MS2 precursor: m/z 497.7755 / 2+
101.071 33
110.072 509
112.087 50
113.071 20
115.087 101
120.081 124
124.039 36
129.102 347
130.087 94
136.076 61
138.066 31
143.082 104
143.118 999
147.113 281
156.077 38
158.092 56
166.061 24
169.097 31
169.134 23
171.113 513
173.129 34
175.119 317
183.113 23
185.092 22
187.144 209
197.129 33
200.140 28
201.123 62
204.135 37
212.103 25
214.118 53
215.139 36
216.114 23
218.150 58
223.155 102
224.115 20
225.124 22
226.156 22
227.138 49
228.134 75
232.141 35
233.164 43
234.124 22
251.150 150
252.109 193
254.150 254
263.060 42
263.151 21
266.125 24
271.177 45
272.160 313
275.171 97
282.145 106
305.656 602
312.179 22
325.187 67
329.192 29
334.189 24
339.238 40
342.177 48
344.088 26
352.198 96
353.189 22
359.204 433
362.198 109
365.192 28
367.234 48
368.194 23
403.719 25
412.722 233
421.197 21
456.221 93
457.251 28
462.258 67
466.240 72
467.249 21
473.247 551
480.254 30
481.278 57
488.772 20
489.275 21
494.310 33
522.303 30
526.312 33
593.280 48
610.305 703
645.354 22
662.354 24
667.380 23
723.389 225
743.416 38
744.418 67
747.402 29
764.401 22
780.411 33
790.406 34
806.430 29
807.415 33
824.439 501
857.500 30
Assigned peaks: Imm-H 110.07, Imm-R-NH3 112.09, a_2 143.12, y_1-NH3 158.09, b_2 171.11, int VT-CO 173.13, y_1 175.12, int VT-H2O 183.11, int PS 185.09, int TL-CO 187.14, int TL-H2O 197.13, int VT 201.12, int NP 212.10, int TL 215.14, int LH-CO 223.16, int HN-CO 224.12, int LH 251.15, int HN 252.11, b_3-H2O 254.15, b_3 272.16, y_5^2 305.66, int TLH-H2O 334.19, y_3-NH3 342.18, int TLH 352.20, y_6-H2O^2 353.19, y_3 359.20, y_6^2 362.20, int LHN 365.19, b_4-H2O 367.23, y_7-H2O^2 403.72, y_7^2 412.72, y_4-NH3 456.22, y_8^2 462.26, int TLHN 466.24, y_4 473.25, prec-H2O^2 488.77, prec-H2O^2+i 489.28, a_5 494.31, b_5 522.30, y_5-NH3 593.28, y_5 610.31, y_6 723.39, y_7-H2O 806.43, y_7-NH3 807.42, y_7 824.44
Suggested sequence: AVTLHNPSR
Posterior probability: 99%
Elemental formula: C42H71N15O13 | Mass error: +0.9 ppm | Intensity explained: 74% | Backbone bonds with an ion: 7 of 8 | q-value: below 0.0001 | Residues whose order the peaks leave open: P7-S8

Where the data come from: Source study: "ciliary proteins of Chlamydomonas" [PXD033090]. Species: Chlamydomonas reinhardtii. Recorded for this sample: strain: 21gr (CC-1690, mt+); genotype: wild type; material: cilia. Digestion: trypsin. MS instrument: Q Exactive HF | fragmentation: HCD.